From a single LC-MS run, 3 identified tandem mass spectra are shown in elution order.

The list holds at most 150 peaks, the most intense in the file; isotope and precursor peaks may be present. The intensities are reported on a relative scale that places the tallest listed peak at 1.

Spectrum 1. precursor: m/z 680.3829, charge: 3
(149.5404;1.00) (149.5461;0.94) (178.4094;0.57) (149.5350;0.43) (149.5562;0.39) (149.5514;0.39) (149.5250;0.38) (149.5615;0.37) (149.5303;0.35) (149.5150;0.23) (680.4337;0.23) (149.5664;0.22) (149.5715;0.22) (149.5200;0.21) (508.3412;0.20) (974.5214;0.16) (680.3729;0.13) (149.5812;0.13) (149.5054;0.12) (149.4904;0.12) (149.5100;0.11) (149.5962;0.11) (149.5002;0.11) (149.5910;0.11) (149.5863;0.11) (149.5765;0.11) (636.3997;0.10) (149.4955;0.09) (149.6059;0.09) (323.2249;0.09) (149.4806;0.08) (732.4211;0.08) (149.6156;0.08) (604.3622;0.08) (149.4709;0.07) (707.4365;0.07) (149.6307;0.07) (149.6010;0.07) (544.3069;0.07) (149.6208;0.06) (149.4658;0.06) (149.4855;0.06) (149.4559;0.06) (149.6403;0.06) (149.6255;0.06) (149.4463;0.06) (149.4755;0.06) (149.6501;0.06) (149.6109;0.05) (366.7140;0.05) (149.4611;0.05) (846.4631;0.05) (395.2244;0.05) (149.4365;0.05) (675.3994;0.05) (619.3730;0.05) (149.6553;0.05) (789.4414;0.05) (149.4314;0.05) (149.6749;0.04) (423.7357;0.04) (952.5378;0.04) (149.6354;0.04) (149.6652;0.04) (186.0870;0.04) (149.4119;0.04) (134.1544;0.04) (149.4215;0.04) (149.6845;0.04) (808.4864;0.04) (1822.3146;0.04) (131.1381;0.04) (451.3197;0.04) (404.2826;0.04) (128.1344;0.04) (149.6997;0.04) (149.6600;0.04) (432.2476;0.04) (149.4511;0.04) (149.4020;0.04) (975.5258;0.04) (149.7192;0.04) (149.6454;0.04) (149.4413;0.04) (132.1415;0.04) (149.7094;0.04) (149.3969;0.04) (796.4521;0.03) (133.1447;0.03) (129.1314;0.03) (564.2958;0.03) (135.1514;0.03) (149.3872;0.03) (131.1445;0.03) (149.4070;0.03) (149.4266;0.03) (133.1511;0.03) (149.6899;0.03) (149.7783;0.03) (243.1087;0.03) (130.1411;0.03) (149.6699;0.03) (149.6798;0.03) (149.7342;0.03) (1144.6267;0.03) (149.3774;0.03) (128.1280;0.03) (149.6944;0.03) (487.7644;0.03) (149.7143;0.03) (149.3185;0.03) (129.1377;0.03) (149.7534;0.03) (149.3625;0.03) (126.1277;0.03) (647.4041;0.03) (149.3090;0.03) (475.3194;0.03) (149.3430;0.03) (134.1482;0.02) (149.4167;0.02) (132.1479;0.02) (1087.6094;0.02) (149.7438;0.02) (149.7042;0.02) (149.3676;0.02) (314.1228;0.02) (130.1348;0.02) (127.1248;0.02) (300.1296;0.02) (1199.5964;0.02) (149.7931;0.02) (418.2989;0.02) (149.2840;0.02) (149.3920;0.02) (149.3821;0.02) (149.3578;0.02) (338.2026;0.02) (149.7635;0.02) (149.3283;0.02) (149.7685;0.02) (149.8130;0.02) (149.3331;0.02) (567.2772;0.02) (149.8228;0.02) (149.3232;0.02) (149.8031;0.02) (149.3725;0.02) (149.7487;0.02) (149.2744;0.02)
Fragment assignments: y1 = 451.3197 | y2 = 508.3412 | y3 = 636.3997 | y4 = 707.4365 | y5 = 808.4864 | y7 = 952.5378 | b1 = 404.2826 | b2 = 475.3194 | b3 = 604.3622 | b4 = 675.3994 | b5 = 732.4211 | b6 = 789.4414 | b7 = 846.4631 | b8 = 974.5214 | b9 = 1087.6094 | b10 = 1144.6267 | y3-NH3 = 619.3730 | a4 = 647.4041 | reporter ion = 126.1277 | reporter ion = 127.1248 | reporter ion = 128.1280 | reporter ion = 128.1344 | reporter ion = 129.1314 | reporter ion = 129.1377 | reporter ion = 130.1348 | reporter ion = 130.1411 | reporter ion = 131.1381 | reporter ion = 131.1445 | reporter ion = 132.1415 | reporter ion = 132.1479 | reporter ion = 133.1447 | reporter ion = 133.1511 | reporter ion = 134.1482 | reporter ion = 134.1544 | reporter ion = 135.1514 | b8 M+1 = 975.5258
Leading candidate: [TMTpro]-VAEAGGGQLGSTAQGK[TMTpro] (90%)

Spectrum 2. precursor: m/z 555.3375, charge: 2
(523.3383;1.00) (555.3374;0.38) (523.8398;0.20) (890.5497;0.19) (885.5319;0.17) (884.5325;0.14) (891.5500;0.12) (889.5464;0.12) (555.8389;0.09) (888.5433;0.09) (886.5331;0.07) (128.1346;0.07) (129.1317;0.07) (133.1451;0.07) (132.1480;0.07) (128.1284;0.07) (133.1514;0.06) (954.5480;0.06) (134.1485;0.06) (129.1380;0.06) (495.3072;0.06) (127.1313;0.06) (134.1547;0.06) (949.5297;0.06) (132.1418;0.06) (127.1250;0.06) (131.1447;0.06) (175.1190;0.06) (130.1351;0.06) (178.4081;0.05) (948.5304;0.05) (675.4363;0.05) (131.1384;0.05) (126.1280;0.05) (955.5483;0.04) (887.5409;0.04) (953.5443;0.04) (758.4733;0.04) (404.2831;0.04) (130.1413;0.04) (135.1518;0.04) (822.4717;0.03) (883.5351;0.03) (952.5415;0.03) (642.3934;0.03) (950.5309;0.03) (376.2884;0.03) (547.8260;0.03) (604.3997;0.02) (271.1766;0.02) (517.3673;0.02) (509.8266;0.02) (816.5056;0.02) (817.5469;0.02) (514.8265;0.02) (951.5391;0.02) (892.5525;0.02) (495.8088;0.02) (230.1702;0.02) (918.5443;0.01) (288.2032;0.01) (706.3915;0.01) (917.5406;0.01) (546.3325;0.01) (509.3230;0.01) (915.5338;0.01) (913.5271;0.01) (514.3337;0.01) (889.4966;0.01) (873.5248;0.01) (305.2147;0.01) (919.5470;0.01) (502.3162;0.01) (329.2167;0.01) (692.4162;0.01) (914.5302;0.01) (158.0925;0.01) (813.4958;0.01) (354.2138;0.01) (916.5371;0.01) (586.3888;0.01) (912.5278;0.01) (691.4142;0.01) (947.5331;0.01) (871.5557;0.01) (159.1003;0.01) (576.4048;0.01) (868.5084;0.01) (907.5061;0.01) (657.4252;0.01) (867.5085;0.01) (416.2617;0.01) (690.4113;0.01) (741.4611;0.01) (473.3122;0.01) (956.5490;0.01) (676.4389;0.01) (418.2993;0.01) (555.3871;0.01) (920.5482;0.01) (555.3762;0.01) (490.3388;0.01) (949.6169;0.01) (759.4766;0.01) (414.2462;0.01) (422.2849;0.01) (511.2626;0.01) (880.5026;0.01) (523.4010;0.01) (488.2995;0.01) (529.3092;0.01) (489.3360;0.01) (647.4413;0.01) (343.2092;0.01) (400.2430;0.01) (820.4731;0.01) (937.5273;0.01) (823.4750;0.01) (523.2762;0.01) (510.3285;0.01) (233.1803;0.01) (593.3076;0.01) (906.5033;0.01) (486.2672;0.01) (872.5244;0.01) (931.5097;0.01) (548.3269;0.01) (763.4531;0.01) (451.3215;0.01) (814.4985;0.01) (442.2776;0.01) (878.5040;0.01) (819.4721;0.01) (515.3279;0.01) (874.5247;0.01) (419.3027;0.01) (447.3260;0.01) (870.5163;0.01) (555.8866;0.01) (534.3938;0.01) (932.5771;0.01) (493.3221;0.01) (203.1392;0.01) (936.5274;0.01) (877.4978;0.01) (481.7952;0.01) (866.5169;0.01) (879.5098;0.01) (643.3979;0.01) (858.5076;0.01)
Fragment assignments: y1 = 175.1190 | y2 = 288.2032 | y5 = 593.3076 | y6 = 706.3915 | b1 = 404.2831 | b2 = 517.3673 | b3 = 604.3997 | b4 = 675.4363 | b5 = 822.4717 | y1-NH3 = 158.0925 | y2-NH3 = 271.1766 | y4-CH4SO = 442.2776 | y5-CH4SO = 529.3092 | y6-CH4SO = 642.3934 | b3-H2O = 586.3888 | b4-H2O = 657.4252 | b5-CH4SO = 758.4733 | b6-CH4SO = 871.5557 | b6-H2O = 917.5406 | a1 = 376.2884 | a3 = 576.4048 | a4 = 647.4413 | precursor-CH4SO++ = 523.3383 | precursor-H2O++ = 546.3325 | precursor++ = 555.3374 | intact tag = 305.2147 | reporter ion = 126.1280 | reporter ion = 127.1250 | reporter ion = 127.1313 | reporter ion = 128.1284 | reporter ion = 128.1346 | reporter ion = 129.1317 | reporter ion = 129.1380 | reporter ion = 130.1351 | reporter ion = 130.1413 | reporter ion = 131.1384 | reporter ion = 131.1447 | reporter ion = 132.1418 | reporter ion = 132.1480 | reporter ion = 133.1451 | reporter ion = 133.1514 | reporter ion = 134.1485 | reporter ion = 134.1547 | reporter ion = 135.1518 | precursor-CH4SO++ M+1 = 523.8398 | precursor++ M+1 = 555.8389 | y6-CH4SO M+1 = 643.3979 | b4 M+1 = 676.4389 | b5-CH4SO M+1 = 759.4766 | b5 M+1 = 823.4750 | b6-H2O M+1 = 918.5443 | b6-H2O M+2 = 919.5470 | b6-H2O M+3 = 920.5482
Leading candidate: [TMTpro]-VLSAM[Oxidation]IR (90%)

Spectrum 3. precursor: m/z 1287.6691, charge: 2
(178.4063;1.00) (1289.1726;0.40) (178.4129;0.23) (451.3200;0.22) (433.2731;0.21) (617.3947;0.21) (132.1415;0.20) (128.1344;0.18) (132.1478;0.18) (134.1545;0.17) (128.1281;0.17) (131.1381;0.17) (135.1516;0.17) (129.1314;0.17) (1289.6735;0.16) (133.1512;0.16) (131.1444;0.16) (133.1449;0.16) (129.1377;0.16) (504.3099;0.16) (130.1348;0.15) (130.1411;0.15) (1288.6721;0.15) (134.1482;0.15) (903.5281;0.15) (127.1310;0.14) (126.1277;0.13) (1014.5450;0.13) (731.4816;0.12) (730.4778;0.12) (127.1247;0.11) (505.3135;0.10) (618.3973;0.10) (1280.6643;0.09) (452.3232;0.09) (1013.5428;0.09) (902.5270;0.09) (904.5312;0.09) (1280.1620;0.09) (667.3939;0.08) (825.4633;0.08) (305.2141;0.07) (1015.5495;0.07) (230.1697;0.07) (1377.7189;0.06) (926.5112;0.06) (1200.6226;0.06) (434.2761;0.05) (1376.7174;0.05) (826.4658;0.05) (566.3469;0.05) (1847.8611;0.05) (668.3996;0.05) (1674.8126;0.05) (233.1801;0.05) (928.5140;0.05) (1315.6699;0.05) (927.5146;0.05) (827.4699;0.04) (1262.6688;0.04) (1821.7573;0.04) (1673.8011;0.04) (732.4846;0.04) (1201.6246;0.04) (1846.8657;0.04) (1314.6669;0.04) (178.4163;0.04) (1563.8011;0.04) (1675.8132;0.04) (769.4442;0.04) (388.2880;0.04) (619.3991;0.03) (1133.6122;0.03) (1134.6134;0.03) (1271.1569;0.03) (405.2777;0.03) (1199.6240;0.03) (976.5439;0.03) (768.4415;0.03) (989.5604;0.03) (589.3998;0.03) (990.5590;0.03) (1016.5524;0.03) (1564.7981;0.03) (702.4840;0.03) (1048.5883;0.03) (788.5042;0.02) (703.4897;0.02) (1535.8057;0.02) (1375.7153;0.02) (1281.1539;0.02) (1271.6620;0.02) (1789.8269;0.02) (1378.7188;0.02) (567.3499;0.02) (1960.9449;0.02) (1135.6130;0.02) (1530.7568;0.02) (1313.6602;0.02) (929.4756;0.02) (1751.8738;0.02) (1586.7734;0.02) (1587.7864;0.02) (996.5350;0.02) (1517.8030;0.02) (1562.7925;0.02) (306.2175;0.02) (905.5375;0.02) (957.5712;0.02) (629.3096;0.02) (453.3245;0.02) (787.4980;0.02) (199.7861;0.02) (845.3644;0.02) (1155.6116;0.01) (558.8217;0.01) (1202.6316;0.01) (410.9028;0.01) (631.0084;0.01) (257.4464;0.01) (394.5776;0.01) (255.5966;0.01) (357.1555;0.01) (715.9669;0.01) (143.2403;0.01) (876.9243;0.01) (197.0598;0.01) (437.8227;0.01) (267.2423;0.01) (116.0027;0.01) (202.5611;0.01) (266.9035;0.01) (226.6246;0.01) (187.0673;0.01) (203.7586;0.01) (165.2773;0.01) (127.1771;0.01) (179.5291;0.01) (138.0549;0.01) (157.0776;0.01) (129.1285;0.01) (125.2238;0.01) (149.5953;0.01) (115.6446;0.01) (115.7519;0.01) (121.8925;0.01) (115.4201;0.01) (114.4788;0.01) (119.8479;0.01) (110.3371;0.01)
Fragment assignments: y1 = 451.3200 | y2 = 566.3469 | y3 = 667.3939 | y4 = 768.4415 | y5 = 825.4633 | y6 = 926.5112 | y7 = 1013.5428 | y8 = 1199.6240 | y9 = 1313.6602 | b1 = 433.2731 | b2 = 504.3099 | b3 = 617.3947 | b4 = 730.4778 | b5 = 787.4980 | b6 = 902.5270 | b7 = 989.5604 | b9 = 1133.6122 | b11 = 1375.7153 | a1 = 405.2777 | a3 = 589.3998 | a4 = 702.4840 | intact tag = 305.2141 | reporter ion = 126.1277 | reporter ion = 127.1247 | reporter ion = 127.1310 | reporter ion = 128.1281 | reporter ion = 128.1344 | reporter ion = 129.1285 | reporter ion = 129.1314 | reporter ion = 129.1377 | reporter ion = 130.1348 | reporter ion = 130.1411 | reporter ion = 131.1381 | reporter ion = 131.1444 | reporter ion = 132.1415 | reporter ion = 132.1478 | reporter ion = 133.1449 | reporter ion = 133.1512 | reporter ion = 134.1482 | reporter ion = 134.1545 | reporter ion = 135.1516 | intact tag M+1 = 306.2175 | b1 M+1 = 434.2761 | y1 M+1 = 452.3232 | y1 M+2 = 453.3245 | b2 M+1 = 505.3135 | y2 M+1 = 567.3499 | b3 M+1 = 618.3973 | b3 M+2 = 619.3991 | y3 M+1 = 668.3996 | a4 M+1 = 703.4897 | y5 M+1 = 826.4658 | y5 M+2 = 827.4699 | y6 M+1 = 927.5146 | y6 M+2 = 928.5140 | b7 M+1 = 990.5590 | b9 M+1 = 1134.6134 | b9 M+2 = 1135.6130
Leading candidate: [TMTpro]-QALLGDSGSQNWSTGTTDK[TMTpro] (99%)

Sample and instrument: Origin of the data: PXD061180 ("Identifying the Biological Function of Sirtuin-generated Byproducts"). Sampled organism(s): Homo sapiens. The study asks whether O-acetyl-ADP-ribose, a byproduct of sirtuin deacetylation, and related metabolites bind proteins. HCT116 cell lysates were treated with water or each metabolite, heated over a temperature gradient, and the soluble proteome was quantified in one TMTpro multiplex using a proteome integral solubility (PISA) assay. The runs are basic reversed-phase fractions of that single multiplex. Recorded for this sample: strain: HCT116; material: cell lysate; extract: soluble fraction after 48-58 °C heat gradient; multiplexed treatments: water control, O-acetyl-ADP-ribose, ADP-ribose, nicotinamide, NAD, AMP (1 mM each). Enzyme: trypsin. The measurements used Orbitrap Fusion Lumos as the mass spectrometer and HCD for fragmentation.